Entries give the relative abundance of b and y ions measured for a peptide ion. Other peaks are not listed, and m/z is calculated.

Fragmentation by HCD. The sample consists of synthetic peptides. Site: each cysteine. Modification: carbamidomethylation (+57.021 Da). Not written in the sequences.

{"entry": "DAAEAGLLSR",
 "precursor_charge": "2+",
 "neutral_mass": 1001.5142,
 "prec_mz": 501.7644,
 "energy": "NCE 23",
 "mass": [175.119, 187.071, 258.108, 262.151, 373.214, 375.235, 387.151, 408.732, 444.251, 458.188, 488.319, 515.210, 545.341, 616.378, 628.294, 741.378, 745.420, 816.457],
 "RelativeIntensity": [0.040, 0.500, 0.410, 0.190, 0.030, 0.190, 0.330, 0.240, 0.020, 0.200, 0.100, 0.070, 0.810, 1.000, 0.100, 0.060, 0.630, 0.440],
 "label": ["y1", "b2", "b3", "y2", "y7^2", "y3", "b4", "y8^2", "y9^2", "b5", "y4", "b6", "y5", "y6", "b7", "b8", "y7", "y8"]}

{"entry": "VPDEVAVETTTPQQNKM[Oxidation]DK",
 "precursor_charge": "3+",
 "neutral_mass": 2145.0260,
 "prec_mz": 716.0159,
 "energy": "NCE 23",
 "mass": [502.745, 768.372, 803.891, 975.460, 1023.986],
 "RelativeIntensity": [0.333, 0.333, 1.000, 1.000, 0.667],
 "label": ["y8^2", "y13^2", "y14^2", "y17^2", "y18^2"]}

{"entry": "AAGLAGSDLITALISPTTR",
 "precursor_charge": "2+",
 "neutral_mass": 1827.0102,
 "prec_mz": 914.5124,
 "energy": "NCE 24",
 "mass": [143.081, 175.119, 200.103, 313.187, 384.224, 441.246, 474.267, 528.278, 561.299, 643.305, 674.383, 756.389, 758.422, 787.467, 814.965, 843.475, 858.504, 869.473, 959.552, 970.520, 1041.557, 1072.636, 1154.642, 1185.720, 1267.726, 1300.747, 1354.758, 1387.779, 1444.801, 1515.838],
 "RelativeIntensity": [0.010, 0.030, 0.100, 0.220, 0.200, 0.060, 0.470, 0.050, 1.000, 0.130, 0.360, 0.220, 0.030, 0.370, 0.020, 0.030, 0.250, 0.240, 0.730, 0.090, 0.120, 0.350, 0.160, 0.130, 0.150, 0.140, 0.060, 0.110, 0.340, 0.190],
 "label": ["b2", "y1", "b3", "b4", "b5", "b6", "y4", "b7", "y5", "b8", "y6", "b9", "y15^2", "y7", "y16^2", "y17^2", "y8", "b10", "y9", "b11", "b12", "y10", "b13", "y11", "b14", "y12", "b15", "y13", "y14", "y15"]}

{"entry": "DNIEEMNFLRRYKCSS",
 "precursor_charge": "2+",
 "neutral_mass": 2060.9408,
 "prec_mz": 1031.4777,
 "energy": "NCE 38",
 "mass": [230.077, 343.161, 353.113, 472.204, 481.208, 535.282, 601.246, 608.816, 665.838, 709.846, 731.358, 795.879, 800.372, 855.425, 916.943, 935.440, 973.964, 978.956],
 "RelativeIntensity": [1.000, 0.210, 0.100, 0.100, 0.050, 0.020, 0.060, 0.020, 0.030, 0.070, 0.180, 0.130, 0.080, 0.070, 0.030, 0.030, 0.280, 0.030],
 "label": ["b2", "b3", "y3", "b4", "y4", "y8^2", "b5", "y9^2", "y10^2", "b11^2", "y11^2", "y12^2", "y6", "b13^2", "y14^2", "b14^2", "y15^2", "b15^2"]}

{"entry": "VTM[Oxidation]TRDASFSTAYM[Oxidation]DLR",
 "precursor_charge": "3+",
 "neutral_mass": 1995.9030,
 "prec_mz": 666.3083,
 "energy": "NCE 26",
 "mass": [175.119, 201.123, 288.203, 357.168, 360.671, 392.687, 396.189, 403.230, 439.705, 443.210, 486.726, 513.240, 550.265, 556.756, 605.308, 607.280, 639.295, 642.798, 713.329, 774.859, 784.366, 791.372, 825.383, 878.404, 885.413, 898.901, 949.425, 972.445, 1025.472, 1112.504, 1119.514, 1213.552, 1284.589],
 "RelativeIntensity": [0.120, 0.130, 0.360, 0.190, 0.020, 0.100, 0.060, 0.120, 0.120, 0.140, 0.060, 0.130, 0.340, 0.100, 0.020, 0.020, 0.020, 0.030, 1.000, 0.020, 0.620, 0.110, 0.070, 0.480, 0.420, 0.270, 0.190, 0.340, 0.400, 0.150, 0.060, 0.050, 0.070],
 "label": ["y1", "b2", "y2", "y5^2", "b6^2", "y6^2", "b7^2", "y3", "b8^2", "y7^2", "y8^2", "b9^2", "y4", "b10^2", "b5", "b11^2", "y11^2", "b12^2", "y5", "y13^2", "y6", "b7", "y14^2", "b8", "y7", "y15^2", "y16^2", "y8", "b9", "b10", "y9", "b11", "b12"]}

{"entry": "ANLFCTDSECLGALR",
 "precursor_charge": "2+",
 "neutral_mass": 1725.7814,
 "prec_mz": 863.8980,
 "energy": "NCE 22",
 "mass": [175.119, 186.087, 288.203, 299.171, 359.240, 416.262, 446.240, 529.346, 606.270, 641.282, 689.376, 707.318, 714.816, 771.358, 818.419, 822.345, 828.379, 905.451, 909.377, 1020.478, 1038.420, 1121.526, 1198.450, 1281.556, 1311.534, 1368.556, 1428.625, 1439.593, 1541.709, 1552.677],
 "RelativeIntensity": [0.118, 0.312, 0.140, 0.591, 0.075, 0.312, 0.290, 0.097, 0.140, 0.118, 0.194, 0.054, 0.398, 0.387, 0.129, 0.108, 0.065, 0.215, 0.021, 0.398, 0.054, 0.624, 0.043, 1.000, 0.075, 0.032, 0.527, 0.065, 0.043, 0.054],
 "label": ["y1", "b2", "y2", "b3", "y3", "y4", "b4", "y5", "b5", "y11^2", "y6", "b6", "y12^2", "y13^2", "y7", "b7", "y14^2", "y8", "b8", "y9", "b9", "y10", "b10", "y11", "b11", "b12", "y12", "b13", "y13", "b14"]}

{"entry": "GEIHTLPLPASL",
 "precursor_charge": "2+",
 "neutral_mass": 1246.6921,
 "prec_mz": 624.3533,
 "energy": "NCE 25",
 "mass": [132.102, 219.134, 290.171, 374.703, 387.224, 431.245, 437.214, 479.771, 500.308, 515.290, 538.262, 558.806, 597.361, 651.346, 748.399, 861.483, 1029.573, 1116.605],
 "RelativeIntensity": [0.050, 0.390, 0.010, 0.030, 0.890, 0.040, 0.030, 0.290, 0.010, 0.200, 0.070, 0.160, 0.090, 0.330, 0.050, 1.000, 0.290, 0.040],
 "label": ["y1", "y2", "y3", "b7^2", "y4", "b8^2", "b4", "b9^2", "y5", "b10^2", "b5", "b11^2", "y6", "b6", "b7", "b8", "b10", "b11"]}

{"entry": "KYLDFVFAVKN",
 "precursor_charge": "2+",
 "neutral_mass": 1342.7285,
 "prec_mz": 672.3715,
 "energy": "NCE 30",
 "mass": [133.061, 261.156, 292.166, 360.224, 405.250, 431.261, 520.277, 578.330, 667.345, 677.398, 766.413, 824.466, 913.482, 939.493, 984.519, 1052.578, 1083.587, 1215.641],
 "RelativeIntensity": [0.056, 1.000, 0.167, 0.167, 0.111, 0.139, 0.139, 0.194, 0.111, 0.111, 0.361, 0.139, 0.194, 0.250, 0.611, 0.361, 0.833, 0.250],
 "label": ["y1", "y2", "b2", "y3", "b3", "y4", "b4", "y5", "b5", "y6", "b6", "y7", "b7", "y8", "b8", "y9", "b9", "y10"]}

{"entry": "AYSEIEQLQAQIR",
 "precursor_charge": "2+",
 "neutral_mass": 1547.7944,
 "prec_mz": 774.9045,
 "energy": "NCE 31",
 "mass": [175.119, 235.108, 288.203, 322.140, 416.262, 451.182, 487.299, 564.266, 615.357, 728.441, 856.500, 934.452, 985.543, 1098.627, 1227.669, 1314.701],
 "RelativeIntensity": [0.170, 0.250, 0.120, 0.130, 0.130, 0.130, 0.300, 0.030, 0.440, 0.420, 0.480, 0.040, 1.000, 0.370, 0.130, 0.320],
 "label": ["y1", "b2", "y2", "b3", "y3", "b4", "y4", "b5", "y5", "y6", "y7", "b8", "y8", "y9", "y10", "y11"]}